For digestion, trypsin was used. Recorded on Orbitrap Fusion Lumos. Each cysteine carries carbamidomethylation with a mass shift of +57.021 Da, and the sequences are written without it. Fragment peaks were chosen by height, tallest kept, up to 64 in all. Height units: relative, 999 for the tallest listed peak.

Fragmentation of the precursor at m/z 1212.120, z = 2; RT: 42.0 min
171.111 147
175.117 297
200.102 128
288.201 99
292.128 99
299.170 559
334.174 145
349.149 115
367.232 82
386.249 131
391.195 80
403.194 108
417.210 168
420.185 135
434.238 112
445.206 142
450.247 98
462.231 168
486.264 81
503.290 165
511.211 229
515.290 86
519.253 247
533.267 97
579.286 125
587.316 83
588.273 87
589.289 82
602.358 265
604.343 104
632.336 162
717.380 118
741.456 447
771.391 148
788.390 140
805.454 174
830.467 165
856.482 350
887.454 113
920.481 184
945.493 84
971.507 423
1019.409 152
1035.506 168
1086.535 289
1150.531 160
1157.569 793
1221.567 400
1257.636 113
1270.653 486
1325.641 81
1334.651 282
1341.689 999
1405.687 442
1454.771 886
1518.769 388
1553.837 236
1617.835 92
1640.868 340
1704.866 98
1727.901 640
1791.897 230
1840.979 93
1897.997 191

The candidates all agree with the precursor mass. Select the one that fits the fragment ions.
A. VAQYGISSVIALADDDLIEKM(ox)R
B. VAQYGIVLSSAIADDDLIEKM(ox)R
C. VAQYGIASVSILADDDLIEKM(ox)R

The answer is A.

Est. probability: 99%
Peak assignments: {"175.117": "y(1)", "450.247": "y(3)", "579.286": "y(4)", "805.454": "y(6)", "920.481": "y(7)", "1035.506": "y(8)", "1150.531": "y(9)", "1221.567": "y(10)", "1334.651": "y(11)", "1405.687": "y(12)", "1518.769": "y(13)", "1617.835": "y(14)", "1704.866": "y(15)", "1791.897": "y(16)", "171.111": "b(2)", "299.170": "b(3)", "462.231": "b(4)", "519.253": "b(5)", "632.336": "b(6)", "386.249": "y(3)-CH4SO", "515.290": "y(4)-CH4SO", "741.456": "y(6)-CH4SO", "856.482": "y(7)-CH4SO", "971.507": "y(8)-CH4SO", "1086.535": "y(9)-CH4SO", "1157.569": "y(10)-CH4SO", "1270.653": "y(11)-CH4SO", "1341.689": "y(12)-CH4SO", "1454.771": "y(13)-CH4SO", "1553.837": "y(14)-CH4SO", "1640.868": "y(15)-CH4SO", "1727.901": "y(16)-CH4SO", "1840.979": "y(17)-CH4SO", "1897.997": "y(18)-CH4SO", "445.206": "b(4)-NH3", "788.390": "b(8)-H2O", "887.454": "b(9)-H2O", "434.238": "a(4)", "604.343": "a(6)", "334.174": "int YGI", "349.149": "int QYG", "420.185": "int AQYG"}